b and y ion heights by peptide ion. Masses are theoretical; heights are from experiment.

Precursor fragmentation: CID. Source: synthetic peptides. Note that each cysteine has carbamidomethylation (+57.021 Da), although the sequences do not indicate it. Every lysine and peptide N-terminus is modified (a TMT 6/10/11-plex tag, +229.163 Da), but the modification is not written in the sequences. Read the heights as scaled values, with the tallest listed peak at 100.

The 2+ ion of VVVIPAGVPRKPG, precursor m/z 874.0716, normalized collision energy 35
- 329.239, 15 "b1"
- 428.307, 27 "b2"
- 527.375, 49 "b3"
- 530.350, 1 "y3"
- 554.345, 4 "y9^2"
- 609.400, 2 "b10^2"
- 610.887, 2 "y10^2"
- 640.460, 43 "b4"
- 660.422, 1 "y11^2"
- 686.451, 2 "y4"
- 709.956, 2 "y12^2"
- 783.504, 10 "y5"
- 788.029, 6 "b11^2"
- 808.549, 2 "b6"
- 836.556, 1 "b12^2"
- 882.572, 1 "y6"
- 939.594, 4 "y7"
- 964.639, 4 "b8"
- 1010.631, 3 "y8"
- 1107.684, 100 "y9"
- 1217.793, 2 "b10"
- 1220.768, 18 "y10"
- 1319.836, 14 "y11"
- 1418.905, 14 "y12"

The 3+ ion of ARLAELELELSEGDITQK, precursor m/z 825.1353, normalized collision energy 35
- 303.195, 1 "y3^2"
- 376.276, 14 "y1"
- 385.740, 3 "b5^2"
- 442.282, 1 "b6^2"
- 504.334, 15 "y2"
- 506.803, 10 "b7^2"
- 553.798, 2 "y8^2"
- 563.345, 7 "b8^2"
- 570.393, 1 "b3"
- 605.382, 51 "y3"
- 610.340, 2 "y9^2"
- 627.866, 61 "b9^2"
- 674.862, 1 "y10^2"
- 684.408, 45 "b10^2"
- 718.466, 29 "y4"
- 727.924, 28 "b11^2"
- 770.472, 4 "b5"
- 792.446, 53 "b12^2"
- 795.925, 2 "y12^2"
- 833.493, 7 "y5"
- 878.470, 100 "b14^2"
- 883.556, 3 "b6"
- 890.514, 32 "y6"
- 935.012, 58 "b15^2"
- 985.536, 19 "b16^2"
- 1012.599, 5 "b7"
- 1019.557, 13 "y7"
- 1049.565, 19 "b17^2"
- 1106.589, 17 "y8"
- 1125.683, 3 "b8"
- 1219.673, 6 "y9"
- 1254.725, 9 "b9"
- 1348.716, 2 "y10"
- 1367.810, 6 "b10"
- 1454.842, 2 "b11"
- 1583.884, 2 "b12"

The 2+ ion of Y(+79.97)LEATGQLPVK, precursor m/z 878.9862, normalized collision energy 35
- 376.276, 32 "y1"
- 473.200, 14 "b1"
- 475.344, 4 "y2"
- 572.397, 100 "y3"
- 586.284, 8 "b2"
- 685.481, 24 "y4"
- 715.327, 24 "b3"
- 786.364, 18 "b4"
- 813.540, 4 "y5"
- 870.561, 50 "y6"
- 887.411, 3 "b5"
- 944.433, 4 "b6"
- 971.609, 18 "y7"
- 1042.646, 19 "y8"
- 1072.491, 31 "b7"
- 1171.688, 7 "y9"
- 1185.575, 63 "b8"
- 1282.628, 1 "b9"
- 1284.772, 9 "y10"
- 1381.697, 18 "b10"

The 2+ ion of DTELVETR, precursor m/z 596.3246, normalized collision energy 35
- 175.119, 3 "y1"
- 276.167, 72 "y2"
- 345.197, 12 "b1"
- 405.209, 2 "y3"
- 446.245, 3 "b2"
- 504.278, 3 "y4"
- 575.287, 25 "b3"
- 617.362, 15 "y5"
- 688.371, 24 "b4"
- 746.404, 3 "y6"
- 787.440, 29 "b5"
- 847.452, 16 "y7"
- 916.482, 100 "b6"
- 1017.530, 7 "b7"

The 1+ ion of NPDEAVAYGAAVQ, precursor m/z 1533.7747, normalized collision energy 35
- 556.293, 27 "b3"
- 685.335, 25 "b4"
- 756.373, 40 "b5"
- 855.441, 66 "b6"
- 926.478, 75 "b7"
- 1089.541, 68 "b8"
- 1146.563, 37 "b9"
- 1190.569, 4 "y12"
- 1217.600, 65 "b10"
- 1288.637, 96 "b11"
- 1387.706, 100 "b12"

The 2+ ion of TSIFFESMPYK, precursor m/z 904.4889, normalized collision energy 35
- 331.218, 6 "b1"
- 376.276, 21 "y1"
- 418.250, 17 "b2"
- 531.334, 24 "b3"
- 539.339, 6 "y2"
- 636.392, 100 "y3"
- 678.402, 31 "b4"
- 767.432, 22 "y4"
- 825.471, 25 "b5"
- 854.464, 42 "y5"
- 954.513, 39 "b6"
- 983.507, 20 "y6"
- 1041.545, 34 "b7"
- 1130.575, 31 "y7"
- 1172.586, 30 "b8"
- 1269.639, 2 "b9"
- 1277.644, 37 "y8"
- 1390.728, 7 "y9"
- 1432.702, 7 "b10"
- 1477.760, 12 "y10"